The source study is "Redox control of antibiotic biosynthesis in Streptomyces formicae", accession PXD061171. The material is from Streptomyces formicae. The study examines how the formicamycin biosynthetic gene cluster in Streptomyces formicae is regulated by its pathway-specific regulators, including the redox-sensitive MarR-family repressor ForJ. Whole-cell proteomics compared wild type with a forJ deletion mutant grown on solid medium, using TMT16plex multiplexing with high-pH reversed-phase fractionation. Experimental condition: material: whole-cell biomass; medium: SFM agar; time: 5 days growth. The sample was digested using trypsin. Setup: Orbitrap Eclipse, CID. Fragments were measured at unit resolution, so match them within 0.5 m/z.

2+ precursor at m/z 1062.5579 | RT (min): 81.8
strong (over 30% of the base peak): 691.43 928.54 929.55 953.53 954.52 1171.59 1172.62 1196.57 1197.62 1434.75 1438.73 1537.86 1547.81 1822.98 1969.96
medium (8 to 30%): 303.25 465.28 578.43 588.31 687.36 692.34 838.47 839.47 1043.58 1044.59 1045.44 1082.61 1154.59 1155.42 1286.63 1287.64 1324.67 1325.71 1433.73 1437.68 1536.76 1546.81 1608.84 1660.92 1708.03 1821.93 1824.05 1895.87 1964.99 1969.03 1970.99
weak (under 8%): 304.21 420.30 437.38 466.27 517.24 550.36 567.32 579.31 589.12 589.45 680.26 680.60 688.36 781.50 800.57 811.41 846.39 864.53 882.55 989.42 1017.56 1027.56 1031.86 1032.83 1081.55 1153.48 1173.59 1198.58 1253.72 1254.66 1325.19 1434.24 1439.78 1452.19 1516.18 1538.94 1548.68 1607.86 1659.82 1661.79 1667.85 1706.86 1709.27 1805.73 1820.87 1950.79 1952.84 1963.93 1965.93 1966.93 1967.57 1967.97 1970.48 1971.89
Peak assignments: 303.25 (y2 +QR), 517.24 (y4 +VD), 588.31 (y5 +A), 687.36 (y6 +V), 800.57 (y7 +I), 928.54 (y9 +GA), 1043.58 (y10 +D), 1171.59 (y11 +Q), 1286.63 (y12 +D), 1433.73 (y13 +F), 1546.81 (y14 +I), 1659.82 (y15 +I), 465.28 (b1 +(tmtpro)-C(cam)), 578.43 (b2 +I), 691.43 (b3 +I), 838.47 (b4 +F), 953.53 (b5 +D), 1081.55 (b6 +Q), 1196.57 (b7 +D), 1253.72 (b8 +G), 1324.67 (b9 +A), 1437.68 (b10 +I), 1536.76 (b11 +V), 1607.86 (b12 +A), 1706.86 (b13 +V), 1821.93 (b14 +D), 1154.59 (y11-NH3), 437.38 (a1), 550.36 (a2), 466.27 (b1 iso1), 579.31 (b2 iso1), 589.12 (y5 iso1), 688.36 (y6 iso1), 692.34 (b3 iso1), 1155.42 (y11-NH3 iso1), 1254.66 (b8 iso1)
Matches:
* (tmtpro)-C(cam)IIFDQDGAIVAVDQR - very high
Modifications: a TMTpro tag on the N-terminus and carbamidomethylation on C1; Monoisotopic mass: 2123.1006 Da; Explained intensity: 38%; Bonds covered: 14 of 15; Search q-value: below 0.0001; Precursor neutral mass: 2123.101 Da